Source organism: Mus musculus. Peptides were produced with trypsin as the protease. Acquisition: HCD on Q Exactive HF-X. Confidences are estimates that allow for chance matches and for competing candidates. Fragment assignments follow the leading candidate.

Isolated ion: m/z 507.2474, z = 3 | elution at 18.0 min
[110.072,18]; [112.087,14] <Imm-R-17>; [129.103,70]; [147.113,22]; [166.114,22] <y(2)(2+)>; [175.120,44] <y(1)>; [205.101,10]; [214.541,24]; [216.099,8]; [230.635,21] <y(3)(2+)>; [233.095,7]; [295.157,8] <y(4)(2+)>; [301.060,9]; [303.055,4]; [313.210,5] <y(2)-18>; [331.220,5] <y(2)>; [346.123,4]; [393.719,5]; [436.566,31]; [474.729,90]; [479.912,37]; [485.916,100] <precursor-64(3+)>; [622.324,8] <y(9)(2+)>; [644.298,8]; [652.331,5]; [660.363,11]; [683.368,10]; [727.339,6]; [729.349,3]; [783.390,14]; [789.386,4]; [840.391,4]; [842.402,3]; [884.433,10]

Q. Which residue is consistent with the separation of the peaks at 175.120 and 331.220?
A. For a gap of 156.100, the match is arginine (R), with residue mass 156.101.

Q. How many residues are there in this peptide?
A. Length: 11 residues.

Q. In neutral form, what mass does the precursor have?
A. Subtract 1.00728 from the m/z and multiply the result by 3: 1518.720 Da.

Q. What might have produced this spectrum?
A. EM[Oxidation]QLRQEEERR
Match confidence: high, 99%

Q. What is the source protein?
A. Splicing factor, proline- and glutamine-rich (Sfpq, Q8VIJ6), residues 554 to 564.

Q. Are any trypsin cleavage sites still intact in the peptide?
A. 2 missed, following R5 and R10.

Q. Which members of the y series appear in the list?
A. y1, y2, y3, y4 and y9.

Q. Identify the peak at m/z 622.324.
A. The m/z 622.324 peak is y(9)(2+), meaning the last 9 residues (QLRQEEERR), charge 2+.